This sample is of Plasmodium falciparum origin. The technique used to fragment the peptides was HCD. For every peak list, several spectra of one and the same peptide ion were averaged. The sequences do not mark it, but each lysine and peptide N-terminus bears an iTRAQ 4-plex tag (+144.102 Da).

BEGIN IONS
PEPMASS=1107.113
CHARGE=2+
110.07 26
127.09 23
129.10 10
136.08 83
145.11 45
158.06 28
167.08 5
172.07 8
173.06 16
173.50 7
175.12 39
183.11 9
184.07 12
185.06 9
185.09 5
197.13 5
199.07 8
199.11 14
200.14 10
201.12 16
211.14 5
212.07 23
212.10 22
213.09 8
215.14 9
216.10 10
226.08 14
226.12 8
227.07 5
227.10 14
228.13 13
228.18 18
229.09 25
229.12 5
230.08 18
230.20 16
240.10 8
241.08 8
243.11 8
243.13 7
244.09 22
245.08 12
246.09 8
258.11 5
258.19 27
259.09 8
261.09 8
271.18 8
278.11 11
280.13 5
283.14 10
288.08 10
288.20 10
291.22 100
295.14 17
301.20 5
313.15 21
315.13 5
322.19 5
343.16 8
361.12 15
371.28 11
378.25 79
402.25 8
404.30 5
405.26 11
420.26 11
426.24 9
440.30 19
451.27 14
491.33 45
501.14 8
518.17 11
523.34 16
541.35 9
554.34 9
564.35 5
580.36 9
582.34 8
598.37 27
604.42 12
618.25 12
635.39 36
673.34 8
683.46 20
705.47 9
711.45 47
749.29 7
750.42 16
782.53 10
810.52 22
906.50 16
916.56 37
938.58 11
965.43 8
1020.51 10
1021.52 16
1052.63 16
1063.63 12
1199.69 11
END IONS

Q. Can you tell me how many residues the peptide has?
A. 17 residues.

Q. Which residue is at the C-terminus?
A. Lysine (K)

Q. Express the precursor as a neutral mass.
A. Taking the proton mass 1.00728 off the m/z and then multiplying by 2 gives 2212.211 Da.

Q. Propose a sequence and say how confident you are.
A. LLS[+79.9663]TGLVQNFPNTIISK, 85%; else LLST[+79.9663]GLVQNFPNTIISK, 10%

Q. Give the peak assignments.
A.
  291.22 y1
  378.25 y2
  491.33 y3
  604.42 y4
  705.47 y5
  916.56 y7
  1063.63 y8
  258.19 b1
  371.28 b2
  440.30 b3-H3PO4
  541.35 b4-H3PO4
  598.37 b5-H3PO4
  711.45 b6-H3PO4
  810.52 b7-H3PO4
  938.58 b8-H3PO4
  1052.63 b9-H3PO4
  1199.69 b10-H3PO4
  230.20 a1
  295.14 PNT-H2O internal
  313.15 PNT internal
  426.24 PNTI internal
  145.11 tag ion